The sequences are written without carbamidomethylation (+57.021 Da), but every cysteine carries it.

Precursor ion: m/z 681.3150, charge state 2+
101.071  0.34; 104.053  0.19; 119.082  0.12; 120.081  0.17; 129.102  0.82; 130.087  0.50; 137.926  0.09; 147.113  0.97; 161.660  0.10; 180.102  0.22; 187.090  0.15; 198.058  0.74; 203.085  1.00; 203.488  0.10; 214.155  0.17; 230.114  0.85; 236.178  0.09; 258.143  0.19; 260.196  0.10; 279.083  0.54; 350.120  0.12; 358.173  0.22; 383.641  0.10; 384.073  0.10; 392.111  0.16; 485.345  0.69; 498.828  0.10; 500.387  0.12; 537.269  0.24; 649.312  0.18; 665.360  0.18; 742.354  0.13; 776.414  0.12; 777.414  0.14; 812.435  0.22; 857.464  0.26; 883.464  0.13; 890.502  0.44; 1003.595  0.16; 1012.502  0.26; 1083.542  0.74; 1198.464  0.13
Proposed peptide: MM[+15.9949]AEAFKNFEK (50%) / M[+15.9949]MAEAFKNFEK (50%)
From protein: Heat shock protein Hsp20 (hsp20-4, A0A060HNB5) | Location: 30-40 | Protein's organism: Nitrososphaera viennensis
Peak identities, taking the likeliest candidate: 104.053 M immonium; 120.081 F immonium; 129.102 y1-H2O; 130.087 y1-NH3; 147.113 y1; 258.143 y2-H2O; 279.083 b2; 350.120 b3; 537.269 y4; 649.312 prec-CH4SO^2; 665.360 y5; 812.435 y6; 883.464 y7; 1012.502 y8; 1083.542 y9

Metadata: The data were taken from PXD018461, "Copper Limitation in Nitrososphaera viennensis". In terms of species, the sample is from Nitrososphaera viennensis EN76. Sample details: strain: EN76; material: cells; treatment: copper limitation (TETA chelator); time: 13 days; extract: TRIzol protein extract. Protease: trypsin. Mass spectrometer: Q Exactive Plus. Peaks come from MaxQuant's processed lists, in which most multiply charged fragments are given as 1+.